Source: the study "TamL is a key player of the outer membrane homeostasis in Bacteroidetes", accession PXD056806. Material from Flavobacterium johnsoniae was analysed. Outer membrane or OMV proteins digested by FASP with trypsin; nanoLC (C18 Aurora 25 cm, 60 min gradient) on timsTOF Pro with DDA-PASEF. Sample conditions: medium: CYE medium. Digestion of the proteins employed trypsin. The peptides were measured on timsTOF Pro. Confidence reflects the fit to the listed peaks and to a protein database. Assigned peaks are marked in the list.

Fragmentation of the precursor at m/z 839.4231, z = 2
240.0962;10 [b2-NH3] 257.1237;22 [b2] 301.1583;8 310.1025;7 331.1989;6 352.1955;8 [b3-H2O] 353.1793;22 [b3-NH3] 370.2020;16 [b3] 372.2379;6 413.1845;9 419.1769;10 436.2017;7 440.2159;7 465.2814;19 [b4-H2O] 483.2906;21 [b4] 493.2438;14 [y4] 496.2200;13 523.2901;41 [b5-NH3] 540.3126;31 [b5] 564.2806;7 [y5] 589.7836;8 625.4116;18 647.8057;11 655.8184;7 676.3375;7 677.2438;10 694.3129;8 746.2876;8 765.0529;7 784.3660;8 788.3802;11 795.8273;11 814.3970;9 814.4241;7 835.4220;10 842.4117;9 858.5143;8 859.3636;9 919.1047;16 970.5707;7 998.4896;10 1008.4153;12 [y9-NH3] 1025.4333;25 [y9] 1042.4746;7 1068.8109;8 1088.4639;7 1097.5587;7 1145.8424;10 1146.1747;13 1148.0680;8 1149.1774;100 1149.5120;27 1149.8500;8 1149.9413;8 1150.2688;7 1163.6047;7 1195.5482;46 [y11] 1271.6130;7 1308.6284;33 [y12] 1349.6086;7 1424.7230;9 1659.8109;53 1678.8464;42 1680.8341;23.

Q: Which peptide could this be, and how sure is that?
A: QQIIGLSEMNAQMSK - 99%

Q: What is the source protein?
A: DNA polymerase V (BKM63_01720, A0A1J7CR11), residues 176 to 190 (other genes whose proteins hold it: 1).

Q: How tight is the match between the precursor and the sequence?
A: With a calculated m/z of 839.4186, the error comes to +5.4 ppm.

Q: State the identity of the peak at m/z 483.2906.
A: At m/z 483.2906: b4, corresponding to the first 4 residues (QQII), charge 1+.